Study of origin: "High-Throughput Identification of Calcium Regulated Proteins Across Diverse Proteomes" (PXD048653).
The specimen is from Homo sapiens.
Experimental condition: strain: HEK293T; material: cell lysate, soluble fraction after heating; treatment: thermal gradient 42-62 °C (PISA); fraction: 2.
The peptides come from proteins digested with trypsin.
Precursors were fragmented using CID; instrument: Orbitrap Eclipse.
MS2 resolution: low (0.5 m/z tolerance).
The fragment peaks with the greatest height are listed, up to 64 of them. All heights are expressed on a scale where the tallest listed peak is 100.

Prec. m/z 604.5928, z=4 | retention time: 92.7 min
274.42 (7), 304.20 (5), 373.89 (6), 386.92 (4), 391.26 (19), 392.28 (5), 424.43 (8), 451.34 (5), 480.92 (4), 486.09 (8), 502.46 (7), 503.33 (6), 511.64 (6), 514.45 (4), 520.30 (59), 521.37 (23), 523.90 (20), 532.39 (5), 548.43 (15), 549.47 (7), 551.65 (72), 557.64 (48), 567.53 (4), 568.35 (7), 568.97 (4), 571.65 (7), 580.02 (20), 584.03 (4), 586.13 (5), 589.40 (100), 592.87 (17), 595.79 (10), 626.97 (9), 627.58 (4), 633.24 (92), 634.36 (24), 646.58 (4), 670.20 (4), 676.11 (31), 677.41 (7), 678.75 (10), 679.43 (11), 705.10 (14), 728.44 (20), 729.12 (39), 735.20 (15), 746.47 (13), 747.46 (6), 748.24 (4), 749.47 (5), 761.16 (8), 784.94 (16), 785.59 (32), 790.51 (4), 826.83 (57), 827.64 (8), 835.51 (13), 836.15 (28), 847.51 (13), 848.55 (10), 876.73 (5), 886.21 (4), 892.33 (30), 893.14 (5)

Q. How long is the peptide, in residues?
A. Length: 19 residues.

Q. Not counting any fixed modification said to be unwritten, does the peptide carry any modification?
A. Yes. Modification entry: a TMTpro tag on K3.

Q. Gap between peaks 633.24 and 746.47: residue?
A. gap=113.23; residue=leucine or isoleucine (L/I); residue mass=113.08

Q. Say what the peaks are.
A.
304.20  y2
391.26  y3
392.28  y3 isotope
424.43  y7++
520.30  y4
521.37  y4 isotope
523.90  b12+++
557.64  b13+++
592.87  b8++
633.24  y5
634.36  y5 isotope
646.58  b3
676.11  b16+++
705.10  b17+++
728.44  b11++ or y6-H2O
746.47  y6
747.46  y6 isotope
784.94  b12++
835.51  b13++
847.51  y7
892.33  b14++

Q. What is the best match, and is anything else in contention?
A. NVK[TMTpro]GPVREGDVLTLLESER, probability 99%

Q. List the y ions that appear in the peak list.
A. y2, y3, y4, y5, y6 and y7.

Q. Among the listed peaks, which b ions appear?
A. b3, b8, b12, b13, b14, b16 and b17.

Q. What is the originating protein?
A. Small ribosomal subunit protein eS28 (RPS28, P62857), residues 45 to 63.

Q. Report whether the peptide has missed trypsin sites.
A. It contains 2, located after K3 and R7.